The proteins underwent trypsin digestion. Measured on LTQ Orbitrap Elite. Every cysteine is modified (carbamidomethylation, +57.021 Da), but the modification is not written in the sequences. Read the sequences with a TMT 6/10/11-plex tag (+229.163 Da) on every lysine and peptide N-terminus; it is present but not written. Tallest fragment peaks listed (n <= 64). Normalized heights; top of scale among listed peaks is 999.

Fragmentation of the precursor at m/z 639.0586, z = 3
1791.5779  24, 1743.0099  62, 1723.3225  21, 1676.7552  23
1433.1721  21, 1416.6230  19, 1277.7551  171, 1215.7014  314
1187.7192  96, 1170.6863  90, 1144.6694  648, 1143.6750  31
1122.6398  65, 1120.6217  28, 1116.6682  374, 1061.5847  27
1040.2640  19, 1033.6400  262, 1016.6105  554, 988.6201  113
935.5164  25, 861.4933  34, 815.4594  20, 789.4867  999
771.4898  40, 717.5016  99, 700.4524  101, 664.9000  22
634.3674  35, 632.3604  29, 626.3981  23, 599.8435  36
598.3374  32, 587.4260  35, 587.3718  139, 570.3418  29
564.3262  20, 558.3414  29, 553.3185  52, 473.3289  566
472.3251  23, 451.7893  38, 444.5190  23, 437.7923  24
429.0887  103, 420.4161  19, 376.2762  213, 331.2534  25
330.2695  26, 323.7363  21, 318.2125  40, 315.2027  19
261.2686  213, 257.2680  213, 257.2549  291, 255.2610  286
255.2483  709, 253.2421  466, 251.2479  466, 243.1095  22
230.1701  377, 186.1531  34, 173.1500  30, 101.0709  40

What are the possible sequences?
KSDINQALNPK - 0.99

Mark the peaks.
y1 +K at 376.28, y2 +P at 473.33, y3 +N at 587.37, y4 +L at 700.45, y5 +A at 771.49, b1 +K at 587.43, b3 +SD at 789.49, b4^2 +I at 451.79, b5 +N at 1016.61, b6 +Q at 1144.67, b7 +A at 1215.70, b8^2 +L at 664.90, y3-NH3 at 570.34, b6-NH3^2 at 564.33, b7-NH3^2 at 599.84, a5 at 988.62, a6 at 1116.67, a7 at 1187.72, int. NQ at 243.11, Imm-Q at 101.07, intact tag at 230.17

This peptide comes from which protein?
Zinc finger protein 185-like (A0A3Q2GQT5), residues 246 to 256.

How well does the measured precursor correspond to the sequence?
The error is +1.7 ppm relative to the theoretical m/z of 639.0575.

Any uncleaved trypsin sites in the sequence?
1 altogether: after K1.